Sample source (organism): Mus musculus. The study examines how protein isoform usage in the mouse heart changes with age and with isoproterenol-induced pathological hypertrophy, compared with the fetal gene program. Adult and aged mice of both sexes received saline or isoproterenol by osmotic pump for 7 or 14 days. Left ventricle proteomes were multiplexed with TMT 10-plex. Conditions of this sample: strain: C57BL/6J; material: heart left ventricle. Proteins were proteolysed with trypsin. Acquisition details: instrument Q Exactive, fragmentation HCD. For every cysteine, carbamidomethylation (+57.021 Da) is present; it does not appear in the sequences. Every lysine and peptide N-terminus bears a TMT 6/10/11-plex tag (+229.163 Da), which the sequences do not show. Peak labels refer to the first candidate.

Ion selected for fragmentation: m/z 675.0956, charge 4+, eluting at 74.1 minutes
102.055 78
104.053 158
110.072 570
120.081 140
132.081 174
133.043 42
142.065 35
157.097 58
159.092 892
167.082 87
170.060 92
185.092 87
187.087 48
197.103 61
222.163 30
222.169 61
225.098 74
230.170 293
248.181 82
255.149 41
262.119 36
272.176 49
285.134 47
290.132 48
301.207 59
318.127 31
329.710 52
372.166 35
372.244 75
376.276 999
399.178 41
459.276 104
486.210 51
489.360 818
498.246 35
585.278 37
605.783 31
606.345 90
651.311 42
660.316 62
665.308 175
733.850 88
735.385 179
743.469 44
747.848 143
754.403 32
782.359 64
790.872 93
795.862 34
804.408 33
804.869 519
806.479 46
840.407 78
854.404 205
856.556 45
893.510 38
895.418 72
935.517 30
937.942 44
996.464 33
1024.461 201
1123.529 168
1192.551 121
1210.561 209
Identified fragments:
mz,ion
376.276,y1 +K
489.360,y2 +L
806.479,y4 +MW
893.510,y5 +S
301.207,b1 +A
372.244,b2 +A
459.276,b3 +S
606.345,b4 +F
735.385,b5 +E
895.418,b6 +C
1024.461,b7 +E
1123.529,b8 +V
1210.561,b9 +S
747.848,b11²⁺ +HF
804.869,b12²⁺ +N
854.404,b13²⁺ +V
329.710,y3-NH3²⁺
1192.551,b9-H2O
665.308,b10-H2O²⁺
795.862,b12-H2O²⁺
996.464,a7
157.097,internal PS-CO
167.082,internal PS-H2O
185.092,internal PS
197.103,internal SH-CO
225.098,internal SH
262.119,internal FN
285.134,internal HF
290.132,internal MW-CO
318.127,internal MW
372.166,internal SHF
399.178,internal HFN
486.210,internal SHFN
498.246,internal HFNV
102.055,imm(E)
104.053,imm(M)
110.072,imm(H)
120.081,imm(F)
133.043,imm(C(cam))
159.092,imm(W)
230.170,cleaved tag
Putative peptide: AASFECEVSHFNVPSMWLK
Posterior probability: 0.99
Alternative assignments: none found
Modified residues: only the fixed ones
Monoisotopic mass: 2696.3497 Da
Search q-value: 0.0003
Protein: Titin (Ttn, A2ASS6)
Location: 2904-2922
Taxon: Mus musculus